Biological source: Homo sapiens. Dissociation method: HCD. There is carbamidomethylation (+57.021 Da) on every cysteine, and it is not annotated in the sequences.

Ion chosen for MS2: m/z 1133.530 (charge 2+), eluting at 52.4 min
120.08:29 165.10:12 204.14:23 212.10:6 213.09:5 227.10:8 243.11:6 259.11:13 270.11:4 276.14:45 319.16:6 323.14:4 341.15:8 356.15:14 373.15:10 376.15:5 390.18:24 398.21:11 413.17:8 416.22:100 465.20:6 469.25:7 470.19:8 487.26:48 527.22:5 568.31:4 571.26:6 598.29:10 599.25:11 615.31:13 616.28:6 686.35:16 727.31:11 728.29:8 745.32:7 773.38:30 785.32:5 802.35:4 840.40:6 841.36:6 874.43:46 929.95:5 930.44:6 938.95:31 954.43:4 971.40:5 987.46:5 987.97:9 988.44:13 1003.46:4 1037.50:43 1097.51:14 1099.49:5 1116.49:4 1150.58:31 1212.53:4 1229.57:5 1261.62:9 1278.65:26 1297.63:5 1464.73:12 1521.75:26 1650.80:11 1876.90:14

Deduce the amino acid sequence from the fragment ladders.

Converting the precursor at m/z 1133.530 (2+) to neutral mass gives 2265.045 Da.

y ladder, read from the C-terminal end, beginning with water plus a proton (19.018):
y2 204.14: +185.12 = a gap that could be G + K
y3 319.16: +115.02 = D
y4 416.22: +97.06 = P
y5 487.26: +71.04 = A
y6 615.31: +128.05 = Q
y7 686.35: +71.04 = A
y8 773.38: +87.03 = S
y9 874.43: +101.05 = T
y10 1037.50: +163.07 = Y
y11 1150.58: +113.08 = L/I
y12 1278.65: +128.07 = Q
y13 1464.73: +186.08 = W
y14 1521.75: +57.02 = G
y15 1650.80: +129.05 = E
What remains between the final y ion and the whole peptide (MH+)? 615.25 = a gap that this step does not resolve

b ions: N-terminus first, starting mass one proton (1.007):
b2 276.14: +275.13 = a gap that could be F + Q, or K + M(+15.99)
b3 390.18: +114.04 = N
b5 616.28: +226.10 = a gap that could be E + P
b6 745.32: +129.04 = E
b7 802.35: +57.03 = G
b9 1116.49: +314.14 = a gap that could be Q + W
b10 1229.57: +113.08 = L/I

Together the steps give {275.13}N{226.10}EGWQLYTSAQAPD{185.12}, with each open stretch written as its mass. L stands for leucine or isoleucine, which have the same mass.

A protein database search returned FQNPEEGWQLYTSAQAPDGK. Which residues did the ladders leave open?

275.13 = FQ (calculated 275.127)
226.10 = PE (calculated 226.095)
185.12 = GK (calculated 185.116)
Peptide mass: 2265.034 Da (calculated).

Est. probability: 99%
Explained peaks: 204.14 y2 +GK, 319.16 y3 +D, 416.22 y4 +P, 487.26 y5 +A, 615.31 y6 +Q, 686.35 y7 +A, 773.38 y8 +S, 874.43 y9 +T, 1037.50 y10 +Y, 1150.58 y11 +L, 1278.65 y12 +Q, 1464.73 y13 +W, 1521.75 y14 +G, 1650.80 y15 +E, 938.95 y17²⁺ +PE, 276.14 b2 +FQ, 390.18 b3 +N, 616.28 b5 +PE, 745.32 b6 +E, 802.35 b7 +G, 1116.49 b9 +WQ, 1229.57 b10 +L, 398.21 y4-H2O, 469.25 y5-H2O, 598.29 y6-NH3, 1261.62 y12-NH3, 929.95 y17-H2O²⁺, 930.44 y17-NH3²⁺, 987.46 y18-NH3²⁺, 259.11 b2-NH3, 373.15 b3-NH3, 599.25 b5-NH3, 727.31 b6-H2O, 728.29 b6-NH3, 785.32 b7-NH3, 971.40 b8-NH3, 1212.53 b10-NH3, 212.10 internal-NP, 213.09 internal-PD, 227.10 internal-PE, 243.11 internal-QN, 270.11 internal-PDG, 323.14 internal-NPE-H2O, 341.15 internal-NPE, 356.15 internal-PEE, 413.17 internal-PEEG, 470.19 internal-NPEE, 120.08 imm. F